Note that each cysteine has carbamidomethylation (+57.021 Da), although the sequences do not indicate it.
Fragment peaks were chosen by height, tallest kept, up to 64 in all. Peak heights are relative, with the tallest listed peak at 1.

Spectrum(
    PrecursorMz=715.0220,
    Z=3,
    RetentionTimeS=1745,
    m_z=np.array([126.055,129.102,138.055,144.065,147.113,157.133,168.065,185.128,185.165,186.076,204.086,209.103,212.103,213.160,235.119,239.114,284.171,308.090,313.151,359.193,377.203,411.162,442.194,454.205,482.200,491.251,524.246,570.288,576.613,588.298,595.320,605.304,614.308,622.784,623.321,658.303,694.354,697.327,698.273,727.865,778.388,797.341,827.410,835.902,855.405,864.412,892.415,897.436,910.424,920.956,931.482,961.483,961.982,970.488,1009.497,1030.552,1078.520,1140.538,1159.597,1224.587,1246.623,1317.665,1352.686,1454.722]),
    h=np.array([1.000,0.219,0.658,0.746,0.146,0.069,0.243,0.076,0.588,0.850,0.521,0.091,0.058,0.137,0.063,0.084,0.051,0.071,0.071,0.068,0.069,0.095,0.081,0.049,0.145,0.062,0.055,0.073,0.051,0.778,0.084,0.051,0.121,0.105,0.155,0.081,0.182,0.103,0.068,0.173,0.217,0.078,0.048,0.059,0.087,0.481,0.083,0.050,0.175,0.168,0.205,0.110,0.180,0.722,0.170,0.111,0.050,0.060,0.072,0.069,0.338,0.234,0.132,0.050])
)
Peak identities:
y1 +K 147.113
y3 +TE 377.203
y4 +N 491.251
y5 +P 588.298
y8 +SQK 931.482
y9 +V 1030.552
y10 +E 1159.597
y11 +S 1246.623
y12 +A 1317.665
y13 +H 1454.722
y13^2 727.865
y14^2 +T 778.388
y15^2 +D 835.902
y16^2 +G 864.412
y16^3 576.613
y17^2 +I 920.956
y17^3 614.308
b2 +VI 213.160
b7 694.354
b9 +SE 910.424
b10 +V 1009.497
b12 +SQ 1224.587
b13 +K 1352.686
b17^2 897.436
y1-H2O 129.102
y3-H2O 359.193
y5-H2O 570.288
y16-H2O^2 855.405
b6-H2O 605.304
b9-H2O 892.415
b11-H2O 1078.520
a2 185.165
HexNAc fragment oxonium 138.055
HexNAc fragment oxonium 144.065
HexNAc-2H2O oxonium 168.065
HexNAc-H2O oxonium 186.076
HexNAc oxonium 204.086
Y0^2 970.488
internal HA 209.103
internal PN 212.103
internal TH 239.114
internal PNT 313.151
internal GDTH 411.162
internal PNTE 442.194
Candidate sequences:
1. VIGDTHASEVSQKPNTEK, carrying O-linked sugar of composition HexNAc1 (+203.079 Da) at an undetermined site: 90%
Measured neutral mass: 2142.044 Da

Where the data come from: The study covers Homo sapiens and Mus musculus. The peptides result from digestion with trypsin. Spectra were acquired on Orbitrap Exploris 480.